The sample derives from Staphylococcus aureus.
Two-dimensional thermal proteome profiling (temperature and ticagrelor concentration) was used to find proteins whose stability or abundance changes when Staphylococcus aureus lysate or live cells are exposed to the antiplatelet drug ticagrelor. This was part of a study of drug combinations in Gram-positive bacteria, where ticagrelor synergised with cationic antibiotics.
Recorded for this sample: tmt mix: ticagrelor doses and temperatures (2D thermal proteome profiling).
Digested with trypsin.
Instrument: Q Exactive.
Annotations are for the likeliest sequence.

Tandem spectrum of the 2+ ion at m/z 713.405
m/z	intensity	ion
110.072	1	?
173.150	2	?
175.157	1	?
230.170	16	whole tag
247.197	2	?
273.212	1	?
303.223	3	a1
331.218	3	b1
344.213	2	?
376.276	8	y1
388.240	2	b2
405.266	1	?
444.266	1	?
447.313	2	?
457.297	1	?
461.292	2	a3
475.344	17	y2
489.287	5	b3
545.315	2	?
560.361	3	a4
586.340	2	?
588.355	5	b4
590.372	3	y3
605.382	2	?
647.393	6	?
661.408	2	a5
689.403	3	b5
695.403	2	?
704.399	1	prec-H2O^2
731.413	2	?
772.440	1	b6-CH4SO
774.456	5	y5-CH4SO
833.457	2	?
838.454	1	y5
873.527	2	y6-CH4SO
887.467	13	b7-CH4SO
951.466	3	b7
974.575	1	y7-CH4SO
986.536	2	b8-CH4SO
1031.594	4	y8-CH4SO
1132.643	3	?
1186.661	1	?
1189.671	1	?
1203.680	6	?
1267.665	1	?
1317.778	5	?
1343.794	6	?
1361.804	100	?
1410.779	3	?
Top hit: (tmt)-TGTVTM(ox)DVK(tmt)
Match confidence: confident, 99%
Chemical formula: C55[13C]8H110N12[15N]2O20S
Monoisotopic mass: 1424.7951 Da
Intensity explained: 40%
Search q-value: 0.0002